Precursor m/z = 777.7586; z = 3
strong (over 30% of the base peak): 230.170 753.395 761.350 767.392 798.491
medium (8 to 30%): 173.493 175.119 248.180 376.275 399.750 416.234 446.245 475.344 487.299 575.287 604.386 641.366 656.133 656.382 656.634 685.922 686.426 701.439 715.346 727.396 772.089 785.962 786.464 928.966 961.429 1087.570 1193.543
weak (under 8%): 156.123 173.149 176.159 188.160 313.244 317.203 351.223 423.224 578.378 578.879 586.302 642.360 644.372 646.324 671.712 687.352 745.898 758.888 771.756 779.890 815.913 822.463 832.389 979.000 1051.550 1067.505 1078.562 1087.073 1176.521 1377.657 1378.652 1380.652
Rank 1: [TMT6plex]-SEEADAESQK[TMT6plex]PPEVK[TMT6plex]
Confidence: 99%
Alternative assignments: none
PTMs: a TMT 6/10/11-plex tag on the N-terminus, a TMT 6/10/11-plex tag on K10 and a TMT 6/10/11-plex tag on K15; Chemical formula: C92[13C]12H170N21[15N]3O35; Monoisotopic mass: 2330.2574 Da; Share of listed intensity explained: 61%; Bond coverage: 13 of 14; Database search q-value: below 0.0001
Peak assignments: tag ion at 230.170, b1 at 317.203, y4^2 at 351.223, y1 at 376.275, y5^2 at 399.750, internal-PPEV at 423.224, b2 at 446.245, y2 at 475.344, b3 at 575.287, y6^2 at 578.378, y6^2 M+1 at 578.879, y3 at 604.386, b4 at 646.324, y8^2 at 685.922, y8^2 M+1 at 686.426, y4 at 701.439, b5 at 761.350, b10^2 at 767.392, precursor-H2O^3 at 771.756, precursor-NH3^3 at 772.089, y10^2 at 785.962, y10^2 M+1 at 786.464, y5 at 798.491, b11^2 at 815.913, b6 at 832.389, b13^2 at 928.966, b7 at 961.429, b9 at 1176.521

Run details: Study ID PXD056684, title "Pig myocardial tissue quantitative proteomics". Organism: Sus scrofa domesticus. Recorded for this sample: strain: Large White; material: myocardial tissue. Cleaved with trypsin. The measurements used Orbitrap Fusion as the mass spectrometer and HCD for fragmentation.